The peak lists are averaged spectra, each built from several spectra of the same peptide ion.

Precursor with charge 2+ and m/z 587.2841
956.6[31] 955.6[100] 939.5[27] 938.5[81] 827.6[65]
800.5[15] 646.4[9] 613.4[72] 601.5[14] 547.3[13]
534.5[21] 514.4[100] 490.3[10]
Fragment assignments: 514.4 y4, 613.4 y5, 827.6 y7, 955.6 y8, 956.6 y8 iso1
ID: AM(ox)QDVVGFYK
Conf.: high
PTMs: oxidation on M2 | Chemical formula: C53H80N12O16S | Calculated monoisotopic mass: 1172.5536 Da | Explained intensity: 66% | Bonds covered: 4 of 9

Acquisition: The specimen is from Zea mays. The method of fragmentation was HCD. Low-resolution MS/MS; allow 0.5 m/z on fragment masses.